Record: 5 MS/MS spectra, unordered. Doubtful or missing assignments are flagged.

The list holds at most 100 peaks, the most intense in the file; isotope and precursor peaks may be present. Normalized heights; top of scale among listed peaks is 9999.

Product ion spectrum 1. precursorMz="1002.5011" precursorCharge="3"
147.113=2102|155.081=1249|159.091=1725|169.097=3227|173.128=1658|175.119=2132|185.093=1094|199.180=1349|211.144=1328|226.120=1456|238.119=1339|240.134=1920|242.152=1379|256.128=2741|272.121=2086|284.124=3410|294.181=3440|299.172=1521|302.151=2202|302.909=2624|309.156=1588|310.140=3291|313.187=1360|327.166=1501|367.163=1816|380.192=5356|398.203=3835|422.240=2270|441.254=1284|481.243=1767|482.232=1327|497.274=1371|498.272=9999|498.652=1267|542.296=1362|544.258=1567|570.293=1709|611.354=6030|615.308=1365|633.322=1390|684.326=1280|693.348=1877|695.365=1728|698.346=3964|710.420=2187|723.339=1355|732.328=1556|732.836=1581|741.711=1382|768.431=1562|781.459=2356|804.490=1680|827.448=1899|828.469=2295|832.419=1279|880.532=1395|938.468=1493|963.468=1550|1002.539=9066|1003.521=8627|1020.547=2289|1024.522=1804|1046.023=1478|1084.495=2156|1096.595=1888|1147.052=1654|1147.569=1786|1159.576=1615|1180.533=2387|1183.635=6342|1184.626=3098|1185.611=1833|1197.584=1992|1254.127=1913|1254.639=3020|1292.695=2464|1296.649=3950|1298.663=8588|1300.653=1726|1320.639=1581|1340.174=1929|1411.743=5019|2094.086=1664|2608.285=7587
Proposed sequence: TGPAATTLSDTAAAETLIDSSEVAVIGFFK, carrying a sodium ion in place of a proton (+21.982 Da) at an undetermined site
How sure: very likely
Ions assigned:
147.113 y1
155.081 internal GP
169.097 internal PA
226.120 internal GPA
238.119 b3-H2O
240.134 internal PAA
256.128 b3
294.181 y2
299.172 a4
309.156 b4-H2O
327.166 b4
380.192 b5-H2O
398.203 b5
441.254 y3
481.243 b6-H2O
498.272 y4
611.354 y5
695.365 b8-H2O
710.420 y6
781.459 y7
880.532 y8
1046.023 y20 2+
1096.595 y10
1147.052 y22 2+
1183.635 y11
1254.127 y24 2+
1254.639 y24 2+ M+1
1298.663 y12
1340.174 y26 2+
1411.743 y13
2608.285 y25

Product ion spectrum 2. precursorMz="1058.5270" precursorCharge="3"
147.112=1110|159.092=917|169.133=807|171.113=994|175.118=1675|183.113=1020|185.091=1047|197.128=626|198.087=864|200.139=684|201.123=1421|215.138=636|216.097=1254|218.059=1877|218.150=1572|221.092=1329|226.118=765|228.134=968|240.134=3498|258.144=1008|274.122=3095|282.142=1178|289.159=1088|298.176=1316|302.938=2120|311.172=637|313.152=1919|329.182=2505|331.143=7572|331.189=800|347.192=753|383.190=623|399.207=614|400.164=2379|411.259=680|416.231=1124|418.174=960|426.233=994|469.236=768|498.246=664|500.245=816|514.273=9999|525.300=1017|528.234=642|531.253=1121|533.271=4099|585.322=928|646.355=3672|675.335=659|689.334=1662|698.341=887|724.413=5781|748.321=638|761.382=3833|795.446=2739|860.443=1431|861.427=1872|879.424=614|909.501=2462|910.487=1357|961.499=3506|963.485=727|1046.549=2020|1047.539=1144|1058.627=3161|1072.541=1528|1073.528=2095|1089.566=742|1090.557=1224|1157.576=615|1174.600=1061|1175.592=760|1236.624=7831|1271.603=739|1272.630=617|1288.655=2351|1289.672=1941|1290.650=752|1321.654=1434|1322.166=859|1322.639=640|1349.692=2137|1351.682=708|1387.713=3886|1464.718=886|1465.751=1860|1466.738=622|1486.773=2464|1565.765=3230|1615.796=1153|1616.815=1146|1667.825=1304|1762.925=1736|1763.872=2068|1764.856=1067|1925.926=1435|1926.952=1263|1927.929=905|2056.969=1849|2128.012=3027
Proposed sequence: IC[Carbamidomethyl]GLSPTTTLAMYFEVVNQHNAPIPQGGR picked at isotope +2
How sure: near certain
Modifications: carbamidomethylation on C2
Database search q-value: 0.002
Protein's organism: Cricetulus griseus
Order not fixed by the main ion series: I1-C2, L4-S5, T7-L10, P23-I24, P25-Q26
Ions assigned:
175.118 y1
240.134 internal GLS-H2O
258.144 internal GLS
274.122 b2
289.159 y3
298.176 internal LSP
331.143 b3
399.207 y4-H2O
418.174 internal C[Carbamidomethyl]GLS
514.273 y5
531.253 b5
585.322 internal PTTTLA
724.413 y7
795.446 y8
909.501 y9
963.485 y17 2+
1046.549 y10
1157.576 y11-NH3
1174.600 y11
1271.603 y12-NH3
1272.630 y23 2+
1288.655 y12
1387.713 y13
1486.773 y14
1615.796 y15
1762.925 y16
1925.926 y17
2056.969 y18
2128.012 y19

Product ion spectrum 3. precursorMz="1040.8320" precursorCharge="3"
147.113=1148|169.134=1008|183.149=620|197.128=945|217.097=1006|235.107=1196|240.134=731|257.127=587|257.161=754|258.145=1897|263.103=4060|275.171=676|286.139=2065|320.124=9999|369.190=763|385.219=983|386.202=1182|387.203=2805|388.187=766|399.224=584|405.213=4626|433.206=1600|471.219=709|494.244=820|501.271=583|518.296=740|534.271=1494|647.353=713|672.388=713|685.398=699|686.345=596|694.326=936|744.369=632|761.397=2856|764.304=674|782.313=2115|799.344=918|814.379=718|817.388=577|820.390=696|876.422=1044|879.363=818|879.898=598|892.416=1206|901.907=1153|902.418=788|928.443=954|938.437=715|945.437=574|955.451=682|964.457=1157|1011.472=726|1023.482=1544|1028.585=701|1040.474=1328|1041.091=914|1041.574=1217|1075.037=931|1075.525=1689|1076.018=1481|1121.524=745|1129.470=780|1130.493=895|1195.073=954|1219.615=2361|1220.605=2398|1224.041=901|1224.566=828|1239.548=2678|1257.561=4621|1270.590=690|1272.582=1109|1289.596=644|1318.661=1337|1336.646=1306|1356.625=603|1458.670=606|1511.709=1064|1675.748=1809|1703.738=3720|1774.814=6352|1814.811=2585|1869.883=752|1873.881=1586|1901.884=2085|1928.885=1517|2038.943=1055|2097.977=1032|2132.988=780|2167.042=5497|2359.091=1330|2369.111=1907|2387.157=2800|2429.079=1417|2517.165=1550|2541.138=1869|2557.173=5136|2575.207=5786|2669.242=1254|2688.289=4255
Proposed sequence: unidentified

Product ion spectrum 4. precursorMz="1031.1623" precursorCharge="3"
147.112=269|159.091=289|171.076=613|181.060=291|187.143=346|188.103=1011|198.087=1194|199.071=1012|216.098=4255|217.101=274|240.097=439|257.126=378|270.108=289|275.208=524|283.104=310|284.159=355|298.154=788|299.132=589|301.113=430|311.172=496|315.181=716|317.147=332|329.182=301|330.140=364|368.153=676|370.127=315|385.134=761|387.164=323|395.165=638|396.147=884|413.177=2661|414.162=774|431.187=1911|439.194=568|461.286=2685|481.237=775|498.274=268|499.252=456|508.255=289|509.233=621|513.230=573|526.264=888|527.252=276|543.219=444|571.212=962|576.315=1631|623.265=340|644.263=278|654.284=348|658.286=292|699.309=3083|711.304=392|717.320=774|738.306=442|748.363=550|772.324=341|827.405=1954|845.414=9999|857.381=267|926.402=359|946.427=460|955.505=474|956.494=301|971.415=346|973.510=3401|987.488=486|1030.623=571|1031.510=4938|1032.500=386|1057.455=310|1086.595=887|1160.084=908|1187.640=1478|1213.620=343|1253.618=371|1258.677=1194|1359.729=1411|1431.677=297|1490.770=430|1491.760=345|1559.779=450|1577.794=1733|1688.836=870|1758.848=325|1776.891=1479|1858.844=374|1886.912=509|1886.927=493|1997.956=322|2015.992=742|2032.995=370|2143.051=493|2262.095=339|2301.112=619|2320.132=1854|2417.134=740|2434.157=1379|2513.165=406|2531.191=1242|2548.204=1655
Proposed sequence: NTNTINN[Deamidated]GTQQQAQSMTATIKPGDDWKK
How sure: very likely
Modifications: deamidation on N7
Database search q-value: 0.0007
Protein's organism: Cricetulus griseus
Order not fixed by the main ion series: N1-T2, T9-Q10, A13-Q14, G23-D24
Ions assigned:
147.112 y1
159.091 immonium W
188.103 a2
198.087 b2-H2O
199.071 b2-NH3
216.098 b2
217.101 b2 M+1
257.126 internal QQ
270.108 internal PGD
275.208 y2
299.132 internal TNT-H2O
311.172 internal NTI-H2O
315.181 internal WK
317.147 internal TNT
329.182 internal NTI
330.140 b3
385.134 internal PGDD
413.177 b4-H2O
414.162 b4-NH3
431.187 b4
461.286 y3
526.264 b5-H2O
527.252 b5-NH3
571.212 internal PGDDW
576.315 y4
699.309 internal PGDDWK
748.363 y6
827.405 y7-H2O
845.414 y7
955.505 y8-H2O
973.510 y8
1086.595 y9
1160.084 y21 2+
1187.640 y10
1258.677 y11
1359.729 y12
1490.770 y13
1559.779 y14-H2O
1577.794 y14
1688.836 y15-NH3
1776.891 y16
1886.927 y17-H2O
2015.992 y18-NH3
2032.995 y18
2143.051 y19-H2O
2262.095 y20
2301.112 y21-H2O
2417.134 y22-NH3
2434.157 y22
2531.191 y23-NH3
2548.204 y23

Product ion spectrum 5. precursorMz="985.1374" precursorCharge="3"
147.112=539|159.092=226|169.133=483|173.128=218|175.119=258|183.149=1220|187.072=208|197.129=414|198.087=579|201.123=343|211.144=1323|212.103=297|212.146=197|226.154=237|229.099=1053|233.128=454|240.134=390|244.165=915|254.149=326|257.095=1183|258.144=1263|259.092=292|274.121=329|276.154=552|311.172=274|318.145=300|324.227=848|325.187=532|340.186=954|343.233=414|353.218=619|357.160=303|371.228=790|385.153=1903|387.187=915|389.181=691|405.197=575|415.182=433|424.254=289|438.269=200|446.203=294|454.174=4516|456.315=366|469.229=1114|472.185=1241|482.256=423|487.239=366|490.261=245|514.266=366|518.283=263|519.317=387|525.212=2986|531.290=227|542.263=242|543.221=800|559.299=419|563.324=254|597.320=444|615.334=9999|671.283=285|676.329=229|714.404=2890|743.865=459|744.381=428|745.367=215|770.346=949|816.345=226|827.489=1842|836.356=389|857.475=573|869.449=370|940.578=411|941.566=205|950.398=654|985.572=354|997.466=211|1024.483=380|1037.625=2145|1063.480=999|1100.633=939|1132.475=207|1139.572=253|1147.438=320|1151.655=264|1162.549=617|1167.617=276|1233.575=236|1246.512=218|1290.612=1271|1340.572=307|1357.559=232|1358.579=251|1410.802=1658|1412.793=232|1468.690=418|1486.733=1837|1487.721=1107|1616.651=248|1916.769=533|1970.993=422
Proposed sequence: C[Pyro-carbamidomethyl]LQSAQVDDTKEEEGENPLLVPLEEK
How sure: likely
Ions assigned:
147.112 y1
169.133 internal VP-CO
183.149 internal PL-CO
187.072 internal EG
197.129 internal VP
211.144 internal PL
212.103 internal NP
212.146 internal PL M+1
229.099 a2
257.095 b2
258.144 y2-H2O
259.092 internal EE
276.154 y2
324.227 internal PLL
325.187 internal NPL
340.186 internal PLE
357.160 a3
385.153 b3
387.187 y3-H2O
405.197 y3
438.269 internal NPLL
454.174 b4-H2O
469.229 internal PLEE
472.185 b4
518.283 y4
519.317 y9 2+
525.212 b5-H2O
543.221 b5
597.320 y5-H2O
615.334 y5
671.283 b6
714.404 y6
770.346 b7
827.489 y7
940.578 y8
950.398 b17-NH3 2+
1037.625 y9
1151.655 y10
1340.572 b12-H2O
1358.579 b12
1616.651 b14
1916.769 b17

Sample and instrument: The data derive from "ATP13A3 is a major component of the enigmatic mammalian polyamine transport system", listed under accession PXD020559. organism=Cricetulus griseus. The study asks why mutant Chinese hamster ovary cells (CHO-MG) take up less polyamine and resist the polyamine synthesis inhibitor MGBG. Label-free membrane proteomics compared four biological replicates each of wild-type CHO and CHO-MG cells, alongside genome sequencing and knockdown or complementation of ATP13A3. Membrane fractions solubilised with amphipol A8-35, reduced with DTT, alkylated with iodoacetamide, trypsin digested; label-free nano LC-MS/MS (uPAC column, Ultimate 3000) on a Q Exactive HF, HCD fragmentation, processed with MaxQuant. The protease here was trypsin. Instrument | Q Exactive HF. The software merged each recognised isotope cluster into one peak at charge 1.